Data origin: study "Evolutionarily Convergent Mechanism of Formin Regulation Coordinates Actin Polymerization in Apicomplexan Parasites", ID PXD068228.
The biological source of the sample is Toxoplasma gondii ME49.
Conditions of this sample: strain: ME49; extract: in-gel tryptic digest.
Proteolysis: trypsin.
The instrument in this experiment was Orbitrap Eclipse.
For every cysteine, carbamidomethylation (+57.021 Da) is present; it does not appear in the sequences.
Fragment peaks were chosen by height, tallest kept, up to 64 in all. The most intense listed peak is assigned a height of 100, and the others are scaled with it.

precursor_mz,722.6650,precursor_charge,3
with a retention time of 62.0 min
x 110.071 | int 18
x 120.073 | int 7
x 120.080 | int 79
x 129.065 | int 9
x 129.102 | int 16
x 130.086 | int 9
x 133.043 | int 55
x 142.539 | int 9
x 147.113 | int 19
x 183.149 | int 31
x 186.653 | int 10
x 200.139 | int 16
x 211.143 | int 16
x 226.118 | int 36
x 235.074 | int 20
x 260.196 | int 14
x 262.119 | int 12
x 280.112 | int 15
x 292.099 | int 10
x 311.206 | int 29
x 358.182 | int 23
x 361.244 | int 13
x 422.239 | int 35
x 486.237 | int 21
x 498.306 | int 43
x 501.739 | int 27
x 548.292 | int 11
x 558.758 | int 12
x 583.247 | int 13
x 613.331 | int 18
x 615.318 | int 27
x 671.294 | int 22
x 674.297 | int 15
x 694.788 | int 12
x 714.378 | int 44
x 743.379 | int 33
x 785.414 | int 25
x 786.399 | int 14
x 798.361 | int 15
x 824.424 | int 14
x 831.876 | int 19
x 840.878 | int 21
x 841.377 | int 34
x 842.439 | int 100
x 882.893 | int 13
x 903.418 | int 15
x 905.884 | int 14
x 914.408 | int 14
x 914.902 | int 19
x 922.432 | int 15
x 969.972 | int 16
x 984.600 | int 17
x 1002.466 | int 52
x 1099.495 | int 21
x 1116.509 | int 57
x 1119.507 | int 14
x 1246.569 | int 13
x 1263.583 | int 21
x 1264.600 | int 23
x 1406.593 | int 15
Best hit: AGPLM[Oxidation]SGICFNCGATDHTLK
Probability: 99%
Molecular formula: C90H144N26O30S3
Precursor error: +1.3 ppm
Explained intensity: 74%
Bond coverage: 15 of 19
Protein: Zinc knuckle domain-containing protein (TGME49_218358, A0A125YVH5)
Location: 298-317
Precursor neutral mass: 2164.973 Da
Stretches of unproven order: A1-G2, L4-M5, S6-I8
Annotation: imm(H) (110.07); imm(F) (120.08); b2 (129.07); y1-18 (129.10); y1-17 (130.09); imm(C(cam)) (133.04); y1 (147.11); internal PL-28 (183.15); internal PL (211.14); b3 (226.12); internal M[Oxidation]S (235.07); y2 (260.20); internal FN (262.12); internal PLM[Oxidation] (358.18); y3 (361.24); b5-64 (422.24); b5 (486.24); y4 (498.31); y9(2+) (501.74); y10(2+) (558.76); y5 (613.33); internal PLM[Oxidation]SGI (615.32); y6 (714.38); b8 (743.38); y7 (785.41); y8-18 (824.42); y15-18(2+) (831.88); y15(2+) (840.88); y15(2+)+i (841.38); y8 (842.44); y16-17(2+) (905.88); y9 (1002.47); y10-17 (1099.50); y10 (1116.51); y11 (1263.58); y12-17 (1406.59)